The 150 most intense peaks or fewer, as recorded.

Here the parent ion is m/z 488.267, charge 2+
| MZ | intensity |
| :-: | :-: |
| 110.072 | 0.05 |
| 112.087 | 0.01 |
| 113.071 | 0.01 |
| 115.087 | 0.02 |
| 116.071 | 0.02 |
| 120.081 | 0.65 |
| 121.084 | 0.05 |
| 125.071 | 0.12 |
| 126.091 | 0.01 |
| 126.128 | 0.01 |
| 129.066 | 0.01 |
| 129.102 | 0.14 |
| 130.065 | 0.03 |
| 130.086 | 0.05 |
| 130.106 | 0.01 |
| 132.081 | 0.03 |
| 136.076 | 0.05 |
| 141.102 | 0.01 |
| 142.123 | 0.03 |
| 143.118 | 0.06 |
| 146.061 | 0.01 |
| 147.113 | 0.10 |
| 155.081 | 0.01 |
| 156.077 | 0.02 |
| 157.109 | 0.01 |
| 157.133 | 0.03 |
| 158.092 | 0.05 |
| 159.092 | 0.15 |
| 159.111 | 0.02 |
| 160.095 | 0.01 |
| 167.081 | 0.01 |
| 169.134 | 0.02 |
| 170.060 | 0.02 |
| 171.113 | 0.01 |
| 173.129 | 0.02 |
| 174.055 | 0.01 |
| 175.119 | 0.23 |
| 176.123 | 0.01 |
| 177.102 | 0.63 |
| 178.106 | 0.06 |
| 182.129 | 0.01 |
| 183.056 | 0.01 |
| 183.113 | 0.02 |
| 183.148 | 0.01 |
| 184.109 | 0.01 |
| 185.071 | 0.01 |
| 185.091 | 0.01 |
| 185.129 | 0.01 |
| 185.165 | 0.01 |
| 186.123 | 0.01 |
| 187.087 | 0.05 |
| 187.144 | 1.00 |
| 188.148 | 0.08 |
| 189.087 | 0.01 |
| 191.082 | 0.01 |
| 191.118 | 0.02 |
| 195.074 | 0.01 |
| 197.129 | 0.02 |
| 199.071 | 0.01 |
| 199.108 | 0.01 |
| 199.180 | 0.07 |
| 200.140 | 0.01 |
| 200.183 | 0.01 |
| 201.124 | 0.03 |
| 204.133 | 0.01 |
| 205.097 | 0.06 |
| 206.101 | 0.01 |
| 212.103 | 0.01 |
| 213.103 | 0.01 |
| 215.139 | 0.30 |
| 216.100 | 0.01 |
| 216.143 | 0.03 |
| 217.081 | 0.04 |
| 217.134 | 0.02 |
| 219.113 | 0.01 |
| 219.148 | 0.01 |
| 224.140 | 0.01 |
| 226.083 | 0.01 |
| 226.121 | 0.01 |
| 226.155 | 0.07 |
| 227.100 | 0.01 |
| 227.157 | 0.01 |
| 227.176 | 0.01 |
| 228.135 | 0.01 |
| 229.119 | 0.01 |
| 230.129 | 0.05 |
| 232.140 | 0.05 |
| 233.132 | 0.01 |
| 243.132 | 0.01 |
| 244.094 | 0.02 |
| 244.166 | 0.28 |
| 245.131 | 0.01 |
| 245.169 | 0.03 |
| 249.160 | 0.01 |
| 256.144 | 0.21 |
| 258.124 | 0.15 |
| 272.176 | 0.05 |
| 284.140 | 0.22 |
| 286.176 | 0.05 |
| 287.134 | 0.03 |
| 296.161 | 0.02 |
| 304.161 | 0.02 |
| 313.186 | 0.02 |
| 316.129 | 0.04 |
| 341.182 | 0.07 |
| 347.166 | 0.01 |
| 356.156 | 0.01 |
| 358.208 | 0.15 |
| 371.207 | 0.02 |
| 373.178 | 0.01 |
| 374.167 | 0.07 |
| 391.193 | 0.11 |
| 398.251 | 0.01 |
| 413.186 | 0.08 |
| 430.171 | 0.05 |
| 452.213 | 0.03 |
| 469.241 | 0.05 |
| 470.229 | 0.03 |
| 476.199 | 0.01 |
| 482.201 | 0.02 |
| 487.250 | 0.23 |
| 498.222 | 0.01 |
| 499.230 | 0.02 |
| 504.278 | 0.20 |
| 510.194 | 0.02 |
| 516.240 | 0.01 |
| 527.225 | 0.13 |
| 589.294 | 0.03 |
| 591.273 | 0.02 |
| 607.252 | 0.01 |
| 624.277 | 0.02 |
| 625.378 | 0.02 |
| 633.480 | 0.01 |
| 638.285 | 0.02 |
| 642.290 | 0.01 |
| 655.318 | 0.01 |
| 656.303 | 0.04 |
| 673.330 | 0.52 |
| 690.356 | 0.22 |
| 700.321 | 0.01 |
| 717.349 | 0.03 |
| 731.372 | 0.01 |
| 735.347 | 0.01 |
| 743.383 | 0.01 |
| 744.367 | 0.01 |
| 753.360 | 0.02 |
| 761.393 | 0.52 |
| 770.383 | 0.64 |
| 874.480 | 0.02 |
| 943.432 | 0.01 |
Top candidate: TLAWISER
How sure: confident
Elemental formula: C44H70N12O13
Matched intensity: 38%
Order taken from the database: none
Assignments:
112.087,immonium R-17
157.109,y1-18
158.092,y1-17
159.092,immonium W
160.095,immonium W 13C
175.119,y1
176.123,y1 13C
187.144,a2
188.148,a2 13C
197.129,b2-18
215.139,b2
216.143,b2 13C
286.176,b3
287.134,y2-17
304.161,y2
371.207,internal-LAW
374.167,y3-17
391.193,y3
504.278,y4
673.330,y5-17
690.356,y5
743.383,y6-18
744.367,y6-17
761.393,y6
874.480,y7

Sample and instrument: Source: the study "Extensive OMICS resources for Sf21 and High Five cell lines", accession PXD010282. The study's record names Spodoptera frugiperda and Trichoplusia ni. Sample conditions: strain: Sf21; material: cells; extract: tryptic peptides, high pH reversed-phase prefractionated; method: MaxQuant Andromeda peak list, HCD FTMS. Cleavage enzyme: trypsin. Multiply charged fragments may be listed at their singly charged m/z, since the data were charge-deconvoluted.